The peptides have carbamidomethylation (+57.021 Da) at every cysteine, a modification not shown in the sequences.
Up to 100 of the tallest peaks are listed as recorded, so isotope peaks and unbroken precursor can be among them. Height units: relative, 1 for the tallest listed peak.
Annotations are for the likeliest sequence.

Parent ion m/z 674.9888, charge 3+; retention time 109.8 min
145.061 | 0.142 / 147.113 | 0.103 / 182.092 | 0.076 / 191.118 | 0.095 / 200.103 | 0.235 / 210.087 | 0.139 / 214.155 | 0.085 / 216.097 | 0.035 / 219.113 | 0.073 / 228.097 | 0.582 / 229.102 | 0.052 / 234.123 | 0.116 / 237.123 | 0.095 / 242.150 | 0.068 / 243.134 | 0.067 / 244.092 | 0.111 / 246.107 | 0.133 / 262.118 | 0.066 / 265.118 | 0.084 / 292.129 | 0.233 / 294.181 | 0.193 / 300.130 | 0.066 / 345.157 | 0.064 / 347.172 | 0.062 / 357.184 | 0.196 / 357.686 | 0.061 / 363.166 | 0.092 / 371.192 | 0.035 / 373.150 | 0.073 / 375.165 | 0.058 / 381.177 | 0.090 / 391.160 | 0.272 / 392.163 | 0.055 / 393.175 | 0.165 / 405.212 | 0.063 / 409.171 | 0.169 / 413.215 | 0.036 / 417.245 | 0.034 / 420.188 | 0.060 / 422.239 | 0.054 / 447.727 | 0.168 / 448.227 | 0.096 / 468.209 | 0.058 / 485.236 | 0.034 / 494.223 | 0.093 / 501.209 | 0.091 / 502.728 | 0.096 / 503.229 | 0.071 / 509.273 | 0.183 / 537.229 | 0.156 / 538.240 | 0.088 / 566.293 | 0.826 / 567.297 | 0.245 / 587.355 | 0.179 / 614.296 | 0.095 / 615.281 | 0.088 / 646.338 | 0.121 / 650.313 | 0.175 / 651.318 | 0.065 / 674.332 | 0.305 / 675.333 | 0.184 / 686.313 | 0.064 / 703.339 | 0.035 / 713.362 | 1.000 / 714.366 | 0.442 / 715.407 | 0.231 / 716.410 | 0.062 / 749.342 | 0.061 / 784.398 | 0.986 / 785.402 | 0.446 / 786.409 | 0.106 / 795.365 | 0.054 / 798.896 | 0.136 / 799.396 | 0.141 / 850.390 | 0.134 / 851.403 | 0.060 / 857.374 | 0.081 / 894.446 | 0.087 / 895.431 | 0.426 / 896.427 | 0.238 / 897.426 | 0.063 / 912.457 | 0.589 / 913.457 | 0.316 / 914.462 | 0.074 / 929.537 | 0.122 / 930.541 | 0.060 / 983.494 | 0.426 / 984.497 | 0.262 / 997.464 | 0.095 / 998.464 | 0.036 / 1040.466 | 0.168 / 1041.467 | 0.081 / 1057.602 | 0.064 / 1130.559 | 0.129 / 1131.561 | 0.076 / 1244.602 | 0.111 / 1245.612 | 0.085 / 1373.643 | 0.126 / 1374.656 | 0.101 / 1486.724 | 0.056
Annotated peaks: y1 at 147.113 | y2 at 294.181 | y3 at 422.239 | y4 at 509.273 | y5 at 566.293 | y6 at 713.362 | y6++ at 357.184 | y7 at 784.398 | y8 at 912.457 | y9 at 983.494 | y10 at 1130.559 | y11 at 1244.602 | y12 at 1373.643 | y13 at 1486.724 | b1 at 145.061 | b2 at 246.107 | b3 at 409.171 | b4 at 537.229 | b5 at 650.313 | b8 at 1040.466 | y3-NH3 at 405.212 | y8-H2O at 894.446 | y8-NH3 at 895.431 | y8-H2O++ at 447.727 | y11-NH3++ at 614.296 | y14-H2O++ at 798.896 | b2-H2O at 228.097 | b3-H2O at 391.160 | a3 at 381.177 | int. FA-CO at 191.118 | int. AQ at 200.103 | int. QI-CO at 214.155 | int. SQ at 216.097 | int. FA at 219.113 | int. NF-CO at 234.123 | int. TY-CO at 237.123 | int. QI at 242.150 | int. IE at 243.134 | int. EN at 244.092 | int. NF at 262.118 | int. TY at 265.118 | int. YQ at 292.129 | int. SQF-H2O at 345.157 | int. FAQ at 347.172 | int. SQF at 363.166 | int. QIE at 371.192 | int. TYQ-H2O at 375.165 | int. TYQ at 393.175 | int. FGSQ at 420.188 | int. QIEN at 485.236 | b2-H2O 13C at 229.102 | y6++ 13C at 357.686 | b3-H2O 13C at 392.163 | y8-H2O++ 13C at 448.227 | y5 13C at 567.297 | b5 13C at 651.318 | y6 13C at 714.366 | y7 13C at 785.402 | y7 13C2 at 786.409 | y14-H2O++ 13C at 799.396 | y8-NH3 13C at 896.427 | y8-NH3 13C2 at 897.426 | y8 13C at 913.457 | y8 13C2 at 914.462 | y9 13C at 984.497 | b8 13C at 1041.467 | y10 13C at 1131.561 | y11 13C at 1245.612 | y12 13C at 1374.656
Possible identities:
* (+43.01)-TTYQIENFAQAFGSQFK - 99%
Modifications: carbamylation on the N-terminus
Molecular formula: C92H131N23O29
Monoisotopic mass: 2021.9483 Da
Mass error: -1.8 ppm
Explained intensity: 81%
Cleavages seen: 16 of 16
Taxon: Homo sapiens

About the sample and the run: The sample material stems from Homo sapiens. The enzyme used for digestion was trypsin. Fragmentation | HCD.